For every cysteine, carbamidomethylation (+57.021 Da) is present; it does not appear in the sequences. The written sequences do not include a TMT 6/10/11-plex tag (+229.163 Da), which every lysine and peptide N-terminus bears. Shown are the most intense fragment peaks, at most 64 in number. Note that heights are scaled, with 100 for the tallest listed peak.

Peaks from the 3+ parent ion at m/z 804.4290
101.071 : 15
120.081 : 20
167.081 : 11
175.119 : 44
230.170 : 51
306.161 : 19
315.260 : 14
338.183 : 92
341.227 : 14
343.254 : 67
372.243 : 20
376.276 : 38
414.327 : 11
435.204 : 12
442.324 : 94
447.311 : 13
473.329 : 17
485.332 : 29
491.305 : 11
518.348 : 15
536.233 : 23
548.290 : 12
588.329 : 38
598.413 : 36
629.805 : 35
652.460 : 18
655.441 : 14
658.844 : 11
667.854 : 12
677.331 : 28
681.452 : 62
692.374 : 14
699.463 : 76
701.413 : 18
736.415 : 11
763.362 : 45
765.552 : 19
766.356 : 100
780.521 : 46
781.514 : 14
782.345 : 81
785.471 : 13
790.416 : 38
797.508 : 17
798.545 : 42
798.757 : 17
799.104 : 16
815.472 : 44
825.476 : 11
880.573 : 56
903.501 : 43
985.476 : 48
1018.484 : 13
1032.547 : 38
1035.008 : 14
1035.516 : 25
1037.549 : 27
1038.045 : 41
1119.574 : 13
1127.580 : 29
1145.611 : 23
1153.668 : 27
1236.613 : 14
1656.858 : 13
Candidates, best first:
#1 LVPLLDTGDIIIDGGNSEYR + a sodium ion in place of a proton (+21.982 Da) (site open)	40%
Measured neutral mass: 2410.265 Da
What each peak is: {"y1": 175.119, "intact tag": 230.170, "a1": 315.260, "y2": 338.183, "b1": 343.254, "a2": 414.327, "b2": 442.324, "b4": 652.460, "y14²⁺": 766.356, "y7": 782.345, "p-NH3³⁺": 798.757, "b6": 880.573, "y18²⁺": 985.476, "y19²⁺": 1035.008, "y19²⁺ iso1": 1035.516, "y11": 1236.613}

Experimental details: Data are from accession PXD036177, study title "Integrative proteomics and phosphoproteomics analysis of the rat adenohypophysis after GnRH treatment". Organism of origin: Rattus norvegicus. The sample: material: adenohypophysis; multiplexed conditions: negative control and GnRH (gonadorelin) treated. Digestion: trypsin. The mass spectrometer used was Q Exactive HF, with HCD as the fragmentation method.